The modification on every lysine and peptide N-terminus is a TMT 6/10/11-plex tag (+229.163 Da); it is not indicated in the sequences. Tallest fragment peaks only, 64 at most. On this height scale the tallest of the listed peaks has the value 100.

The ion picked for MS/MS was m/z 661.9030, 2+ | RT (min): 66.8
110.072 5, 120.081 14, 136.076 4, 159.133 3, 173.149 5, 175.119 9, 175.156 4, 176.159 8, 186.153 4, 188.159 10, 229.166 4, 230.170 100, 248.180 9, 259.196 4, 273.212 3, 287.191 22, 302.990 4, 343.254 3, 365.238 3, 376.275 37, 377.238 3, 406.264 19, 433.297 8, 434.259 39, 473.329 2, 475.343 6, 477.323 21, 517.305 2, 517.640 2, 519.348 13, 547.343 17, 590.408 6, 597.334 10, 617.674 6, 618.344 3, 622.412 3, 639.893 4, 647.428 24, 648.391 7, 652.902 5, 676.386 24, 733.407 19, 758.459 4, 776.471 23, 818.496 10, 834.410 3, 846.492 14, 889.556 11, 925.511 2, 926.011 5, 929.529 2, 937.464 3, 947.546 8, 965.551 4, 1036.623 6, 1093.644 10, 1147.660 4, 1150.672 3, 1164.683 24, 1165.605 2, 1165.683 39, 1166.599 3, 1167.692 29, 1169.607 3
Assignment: GFIEGLTK, 99%
PTMs: only the fixed ones | Precursor error: -7.3 ppm | Intensity explained: 63% | Bond coverage: 7 of 7 | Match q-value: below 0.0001 | Protein: Superoxide dismutase [Cu-Zn] (SOD1, P00443) | Position in protein: 34-41 | Protein's organism: Equus caballus | Residues whose order the peaks leave open: none
Peaks accounted for: 120.081 -> imm F, 230.170 -> whole tag, 259.196 -> a1, 287.191 -> b1, 376.275 -> y1, 406.264 -> a2, 434.259 -> b2, 477.323 -> y2, 519.348 -> a3, 547.343 -> b3, 590.408 -> y3, 647.428 -> y4, 648.391 -> a4, 652.902 -> precursor-H2O^2+, 676.386 -> b4, 733.407 -> b5, 758.459 -> y5-H2O, 776.471 -> y5, 818.496 -> a6, 846.492 -> b6, 889.556 -> y6, 929.529 -> b7-H2O, 947.546 -> b7, 1036.623 -> y7

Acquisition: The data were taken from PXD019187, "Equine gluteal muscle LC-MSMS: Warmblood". Organism of origin: Equus caballus. The sample: strain: Warmblood; material: gluteus medius muscle; mixed groups: myofibrillar myopathy and control horses in one TMT10 set; extract: RIPA buffer protein extract, tryptic peptides. Digestion: trypsin. Instrument of acquisition: Q Exactive HF.